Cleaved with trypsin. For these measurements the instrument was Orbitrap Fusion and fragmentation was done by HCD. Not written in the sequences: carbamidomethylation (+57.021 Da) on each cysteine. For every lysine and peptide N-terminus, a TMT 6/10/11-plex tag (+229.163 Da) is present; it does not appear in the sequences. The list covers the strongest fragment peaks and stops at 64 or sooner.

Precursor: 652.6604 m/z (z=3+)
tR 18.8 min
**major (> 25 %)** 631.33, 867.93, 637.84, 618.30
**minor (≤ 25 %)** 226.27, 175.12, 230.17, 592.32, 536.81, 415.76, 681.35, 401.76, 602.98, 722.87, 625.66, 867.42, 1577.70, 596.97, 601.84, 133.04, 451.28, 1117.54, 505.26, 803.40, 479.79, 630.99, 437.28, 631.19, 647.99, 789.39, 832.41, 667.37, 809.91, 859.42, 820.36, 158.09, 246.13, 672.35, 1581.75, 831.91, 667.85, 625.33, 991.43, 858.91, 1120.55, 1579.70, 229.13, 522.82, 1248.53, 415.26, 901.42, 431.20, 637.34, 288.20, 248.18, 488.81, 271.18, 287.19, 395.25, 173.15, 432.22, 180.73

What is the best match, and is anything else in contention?
1. GKGEAGNSDSM(+15.99)CLR: very strong

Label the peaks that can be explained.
{"C(cam) immonium": 133.04, "y(1)-NH3": 158.09, "y(1)": 175.12, "intact tag": 230.17, "y(2)-NH3": 271.18, "b(1)": 287.19, "y(2)": 288.20, "b(4) 2+": 415.76, "y(3)-NH3": 431.20, "b(5) 2+": 451.28, "b(6) 2+": 479.79, "b(7) 2+": 536.81, "y(5)-CH4SO": 618.30, "precursor-CH4SO 3+": 631.33, "b(9) 2+": 637.84, "b(10)-H2O 2+": 672.35, "b(10) 2+": 681.35, "y(7)-CH4SO": 820.36, "y(12)-CH4SO": 1248.53}

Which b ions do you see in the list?
b1, b4, b5, b6, b7, b9 and b10.

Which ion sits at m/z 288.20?
Ion: y(2). m/z: 288.20. Corresponds to the last 2 residues (LR), charge 1+.

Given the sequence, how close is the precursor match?
-0.6 ppm, based on a calculated m/z of 652.6608.